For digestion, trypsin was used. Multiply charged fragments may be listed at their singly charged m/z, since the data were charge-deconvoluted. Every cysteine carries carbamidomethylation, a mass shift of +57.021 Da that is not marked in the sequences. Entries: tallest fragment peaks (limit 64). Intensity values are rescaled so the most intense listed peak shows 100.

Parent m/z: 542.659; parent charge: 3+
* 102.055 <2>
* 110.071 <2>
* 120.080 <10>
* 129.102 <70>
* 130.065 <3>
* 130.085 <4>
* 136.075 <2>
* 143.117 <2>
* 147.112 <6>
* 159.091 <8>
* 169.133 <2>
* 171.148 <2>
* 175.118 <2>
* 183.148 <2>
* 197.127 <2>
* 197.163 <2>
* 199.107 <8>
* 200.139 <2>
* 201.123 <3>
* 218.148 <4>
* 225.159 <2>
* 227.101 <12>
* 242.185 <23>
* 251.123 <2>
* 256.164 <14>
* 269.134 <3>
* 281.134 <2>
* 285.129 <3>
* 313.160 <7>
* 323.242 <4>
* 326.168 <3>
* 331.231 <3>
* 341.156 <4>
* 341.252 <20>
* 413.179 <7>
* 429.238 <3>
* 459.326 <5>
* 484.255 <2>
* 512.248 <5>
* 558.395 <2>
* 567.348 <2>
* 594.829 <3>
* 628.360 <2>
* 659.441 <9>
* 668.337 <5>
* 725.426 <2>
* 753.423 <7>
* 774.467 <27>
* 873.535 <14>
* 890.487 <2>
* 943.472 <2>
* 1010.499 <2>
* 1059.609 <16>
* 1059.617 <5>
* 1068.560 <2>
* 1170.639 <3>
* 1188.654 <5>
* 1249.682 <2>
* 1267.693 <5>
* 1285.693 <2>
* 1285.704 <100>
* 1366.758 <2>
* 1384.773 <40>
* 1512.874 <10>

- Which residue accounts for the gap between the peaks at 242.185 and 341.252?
  The gap is 99.067, which matches valine (V), residue mass 99.068.

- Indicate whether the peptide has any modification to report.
  None.

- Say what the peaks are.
  147.112 [y1 +K], 218.148 [y2 +A], 331.231 [y3 +L], 459.326 [y4 +K], 558.395 [y5 +V], 659.441 [y6 +T], 774.467 [y7 +D], 873.535 [y8 +V], 1059.617 [y9 +W], 1188.654 [y10 +E], 594.829 [y10^2], 1285.704 [y11 +P], 429.238 [y11^3], 1384.773 [y12 +V], 1512.874 [y13 +K], 242.185 [b2 +LK], 341.252 [b3 +V], 567.348 [b5 +PE], 753.423 [b6 +W], 1068.560 [b9 +VDT], 129.102 [y1-H2O], 130.085 [y1-NH3], 200.139 [y2-H2O], 201.123 [y2-NH3], 1170.639 [y10-H2O], 1267.693 [y11-H2O], 1366.758 [y12-H2O], 225.159 [b2-NH3], 323.242 [b3-H2O], 725.426 [a6], 169.133 [internal-VP-CO], 197.127 [internal-VP], 199.107 [internal-PE-CO], 227.101 [internal-PE], 326.168 [internal-VPE], 413.179 [internal-PEW], 512.248 [internal-VPEW], 102.055 [imm E], 159.091 [imm W]

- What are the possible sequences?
  LKVPEWVDTVKLAK
Posterior probability: 99%